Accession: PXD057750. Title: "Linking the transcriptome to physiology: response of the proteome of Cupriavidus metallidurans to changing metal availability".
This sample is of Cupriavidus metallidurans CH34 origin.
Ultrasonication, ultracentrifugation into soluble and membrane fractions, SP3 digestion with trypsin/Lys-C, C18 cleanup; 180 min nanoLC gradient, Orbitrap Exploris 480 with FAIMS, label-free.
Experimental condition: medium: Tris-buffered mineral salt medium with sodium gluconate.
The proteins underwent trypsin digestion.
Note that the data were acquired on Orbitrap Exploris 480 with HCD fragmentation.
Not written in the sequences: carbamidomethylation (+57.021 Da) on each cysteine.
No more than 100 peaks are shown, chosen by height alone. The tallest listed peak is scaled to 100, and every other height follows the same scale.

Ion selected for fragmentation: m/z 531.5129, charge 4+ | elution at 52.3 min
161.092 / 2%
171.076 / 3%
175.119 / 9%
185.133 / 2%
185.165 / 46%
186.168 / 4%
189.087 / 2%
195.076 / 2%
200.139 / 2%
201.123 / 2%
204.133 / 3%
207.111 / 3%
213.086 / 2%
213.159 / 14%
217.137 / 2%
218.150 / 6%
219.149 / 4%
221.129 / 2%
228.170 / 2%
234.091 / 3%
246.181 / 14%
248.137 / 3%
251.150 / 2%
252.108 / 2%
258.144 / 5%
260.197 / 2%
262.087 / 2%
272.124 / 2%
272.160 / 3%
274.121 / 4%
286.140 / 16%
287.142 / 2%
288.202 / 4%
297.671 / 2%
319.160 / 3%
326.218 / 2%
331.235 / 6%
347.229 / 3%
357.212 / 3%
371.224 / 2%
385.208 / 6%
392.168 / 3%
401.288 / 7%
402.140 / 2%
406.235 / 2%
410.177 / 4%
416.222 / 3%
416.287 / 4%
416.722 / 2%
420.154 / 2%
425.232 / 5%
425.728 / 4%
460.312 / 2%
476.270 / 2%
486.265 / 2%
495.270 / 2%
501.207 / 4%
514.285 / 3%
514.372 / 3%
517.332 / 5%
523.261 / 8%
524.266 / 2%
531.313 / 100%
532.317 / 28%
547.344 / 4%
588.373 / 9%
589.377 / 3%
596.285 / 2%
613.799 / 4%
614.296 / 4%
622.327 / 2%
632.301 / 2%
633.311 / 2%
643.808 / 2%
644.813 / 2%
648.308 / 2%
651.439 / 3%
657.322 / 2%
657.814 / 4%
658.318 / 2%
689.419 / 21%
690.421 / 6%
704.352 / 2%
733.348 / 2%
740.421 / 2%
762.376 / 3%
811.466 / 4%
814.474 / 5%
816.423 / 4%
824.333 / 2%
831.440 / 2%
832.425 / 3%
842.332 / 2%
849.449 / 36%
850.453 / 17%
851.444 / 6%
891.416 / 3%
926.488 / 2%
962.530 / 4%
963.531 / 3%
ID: GGHSAIVSTSGNEDCHIILR - almost certain, 99%
Mods: only the fixed ones
Theoretical neutral mass: 2122.0226 Da
Error: -0.0 ppm
Matched intensity: 12%
Cleavages seen: 13 of 19
Organism: Cupriavidus metallidurans
Residues the ladder does not order: G1-H3, S4-A5, S8-T9, G11-E13
Ion assignments:
* 175.119 = y1
* 288.202 = y2
* 401.288 = y3
* 514.372 = y4
* 651.439 = y5
* 326.218 = y5²⁺
* 811.466 = y6
* 406.235 = y6²⁺
* 926.488 = y7
* 613.799 = y10²⁺
* 657.322 = y11²⁺
* 252.108 = b3
* 410.177 = b5
* 523.261 = b6
* 622.327 = b7
* 648.308 = y11-H2O²⁺
* 392.168 = b5-H2O
* 495.270 = a6
* 524.266 = b6+i
* 614.296 = y10²⁺+i
Looks chimeric with: VLCTASVLAK (2+), giving b2 213.159, y2 218.150, y3 331.235, y5 517.332, y6 588.373, y7 689.419, y8 849.449, y9 962.530